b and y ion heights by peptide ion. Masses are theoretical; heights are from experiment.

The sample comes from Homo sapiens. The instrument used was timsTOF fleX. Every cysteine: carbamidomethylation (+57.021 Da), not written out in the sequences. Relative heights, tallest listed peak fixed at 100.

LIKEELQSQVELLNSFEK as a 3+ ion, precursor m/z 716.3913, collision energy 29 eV
[471.269,92] b8++
[510.256,52] y4
[535.298,42] b9++
[584.832,96] b10++
[613.356,41] b5
[624.299,80] y5
[649.354,28] b11++
[705.896,100] b12++
[726.440,58] b6
[737.383,53] y6
[850.467,45] y7
[854.498,38] b7
[979.509,19] y8
[1069.589,44] b9

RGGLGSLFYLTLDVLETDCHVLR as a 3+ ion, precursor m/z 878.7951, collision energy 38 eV
[342.684,33] y5++
[476.256,58] b9++
[528.289,12] b6
[532.798,42] b10++
[583.322,30] b11++
[621.319,37] y10++
[641.373,44] b7
[678.832,34] y11++
[684.361,6] y5
[697.377,49] b13++
[735.375,44] y12++
[746.912,37] b14++
[788.441,44] b8
[799.388,33] y6
[803.454,23] b15++
[867.975,50] b16++
[900.436,34] y7
[951.505,100] b9
[1029.478,63] y8
[1064.589,27] b10
[1142.562,54] y9
[1165.636,20] b11
[1230.633,29] b22++
[1241.631,26] y10
[1356.658,14] y11
[1393.747,16] b13
[1492.816,22] b14

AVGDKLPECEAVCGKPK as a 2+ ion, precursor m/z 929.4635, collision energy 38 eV
[429.282,69] y4
[471.256,21] b5
[584.340,16] b6
[688.381,97] y6
[1274.587,100] y11
[1614.761,17] b15

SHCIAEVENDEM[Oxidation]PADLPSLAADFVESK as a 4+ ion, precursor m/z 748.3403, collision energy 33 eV
[285.129,50] b5++
[462.256,44] y4
[463.705,41] b8++
[569.250,50] b5
[578.240,51] b10++
[582.301,33] y11++
[609.324,23] y5
[642.762,47] b11++
[698.293,48] b6
[716.279,49] b12++
[724.351,49] y6
[780.401,47] y15++
[795.388,7] y7
[797.361,44] b7
[800.324,61] b14++
[853.919,44] y16++
[857.838,62] b15++
[866.425,100] y8
[914.380,47] b16++
[918.440,38] y17++
[926.404,28] b8
[979.509,22] y9
[1006.422,14] b18++
[1032.975,52] y19++
[1040.447,40] b9
[1066.542,19] y10
[1155.474,21] b10
[1163.594,41] y11
[1284.516,23] b11
[1391.705,27] y13
[1431.552,24] b12